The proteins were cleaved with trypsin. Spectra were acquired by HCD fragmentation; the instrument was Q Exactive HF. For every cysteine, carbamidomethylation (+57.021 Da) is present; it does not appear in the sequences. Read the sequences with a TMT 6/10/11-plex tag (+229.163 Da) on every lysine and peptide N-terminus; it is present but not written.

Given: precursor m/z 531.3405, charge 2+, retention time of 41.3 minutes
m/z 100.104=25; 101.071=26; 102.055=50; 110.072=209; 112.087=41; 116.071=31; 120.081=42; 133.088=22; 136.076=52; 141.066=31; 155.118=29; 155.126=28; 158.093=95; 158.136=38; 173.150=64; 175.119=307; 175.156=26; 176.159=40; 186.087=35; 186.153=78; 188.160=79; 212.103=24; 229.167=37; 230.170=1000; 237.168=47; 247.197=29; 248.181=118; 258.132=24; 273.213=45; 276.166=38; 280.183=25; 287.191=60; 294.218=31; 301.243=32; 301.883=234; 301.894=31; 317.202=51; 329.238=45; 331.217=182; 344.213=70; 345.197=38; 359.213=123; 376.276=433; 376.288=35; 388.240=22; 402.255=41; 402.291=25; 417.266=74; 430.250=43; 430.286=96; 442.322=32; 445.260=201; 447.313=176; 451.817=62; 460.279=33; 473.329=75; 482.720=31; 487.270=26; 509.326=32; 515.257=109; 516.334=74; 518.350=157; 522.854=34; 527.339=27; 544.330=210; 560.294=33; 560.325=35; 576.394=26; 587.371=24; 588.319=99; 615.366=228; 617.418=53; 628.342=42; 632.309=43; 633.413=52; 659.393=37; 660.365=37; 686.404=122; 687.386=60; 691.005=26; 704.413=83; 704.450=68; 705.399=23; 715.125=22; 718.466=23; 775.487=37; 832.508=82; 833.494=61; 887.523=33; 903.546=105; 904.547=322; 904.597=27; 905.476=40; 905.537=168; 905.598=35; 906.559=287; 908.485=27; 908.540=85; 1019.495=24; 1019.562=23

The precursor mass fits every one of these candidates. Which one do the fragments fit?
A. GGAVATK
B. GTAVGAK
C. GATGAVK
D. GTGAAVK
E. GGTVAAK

Select E (GGTVAAK). Looking at matched b and y ions, we get 7 for A, 7 for B, 6 for C, 7 for D and 12 for E.

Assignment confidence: very high
Matched peaks: 230.170 (tag ion), 376.276 (y1), 615.366 (b5), 544.330 (b4), 445.260 (b3), 447.313 (y2), 518.350 (y3), 686.404 (b6), 430.286 (y2-NH3), 516.334 (a4), 417.266 (a3), 344.213 (b2), 287.191 (b1), 617.418 (y4), 775.487 (y6), 587.371 (a5), 718.466 (y5)